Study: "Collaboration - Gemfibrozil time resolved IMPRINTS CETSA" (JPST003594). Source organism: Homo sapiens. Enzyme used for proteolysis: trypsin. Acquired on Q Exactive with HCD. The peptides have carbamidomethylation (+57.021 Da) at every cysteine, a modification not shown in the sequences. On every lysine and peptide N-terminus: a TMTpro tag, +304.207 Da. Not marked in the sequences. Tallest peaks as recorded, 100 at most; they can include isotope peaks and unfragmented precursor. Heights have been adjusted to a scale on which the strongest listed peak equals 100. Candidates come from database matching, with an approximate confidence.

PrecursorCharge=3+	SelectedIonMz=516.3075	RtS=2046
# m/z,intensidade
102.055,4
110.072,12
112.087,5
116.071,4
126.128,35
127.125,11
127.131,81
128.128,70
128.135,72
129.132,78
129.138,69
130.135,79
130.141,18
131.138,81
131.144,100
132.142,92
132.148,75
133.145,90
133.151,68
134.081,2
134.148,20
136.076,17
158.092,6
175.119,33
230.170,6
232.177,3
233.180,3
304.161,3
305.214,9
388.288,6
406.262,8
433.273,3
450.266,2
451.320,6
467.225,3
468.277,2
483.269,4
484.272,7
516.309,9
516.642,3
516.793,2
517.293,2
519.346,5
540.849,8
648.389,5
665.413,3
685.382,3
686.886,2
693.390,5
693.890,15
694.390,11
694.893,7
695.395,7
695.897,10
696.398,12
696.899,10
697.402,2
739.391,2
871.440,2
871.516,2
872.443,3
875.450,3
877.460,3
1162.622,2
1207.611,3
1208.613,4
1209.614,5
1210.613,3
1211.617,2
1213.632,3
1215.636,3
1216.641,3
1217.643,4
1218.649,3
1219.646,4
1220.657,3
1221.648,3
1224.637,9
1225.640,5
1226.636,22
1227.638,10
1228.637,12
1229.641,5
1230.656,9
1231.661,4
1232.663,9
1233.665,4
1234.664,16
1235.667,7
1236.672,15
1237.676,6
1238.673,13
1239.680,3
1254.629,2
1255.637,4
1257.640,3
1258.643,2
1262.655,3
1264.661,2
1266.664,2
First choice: TLEKYER 99%
Modified residues: only the fixed ones; Calculated mass: 1545.9012 Da; Intensity explained: 75%; Bond coverage: 6 of 6; Neutral mass: 1545.901 Da; Residues whose order the peaks leave open: none
Fragment annotation: 131.144 reporter ion, 132.142 reporter ion, 133.145 reporter ion, 127.131 reporter ion, 131.138 reporter ion, 130.135 reporter ion, 129.132 reporter ion, 132.148 reporter ion, 128.135 reporter ion, 128.128 reporter ion, 129.138 reporter ion, 133.151 reporter ion, 126.128 reporter ion, 175.119 y(1), 134.148 reporter ion, 130.141 reporter ion, 136.076 imm. Y, 127.125 reporter ion, 305.214 intact tag, 516.309 precursor+++, 540.849 b(4)++, 406.262 b(1), 158.092 y(1)-NH3, 648.389 b(3), 112.087 imm. R-NH3, 519.346 b(2), 102.055 imm. E, 516.642 precursor+++ isotope, 467.225 y(3), 304.161 y(2), 450.266 y(4)++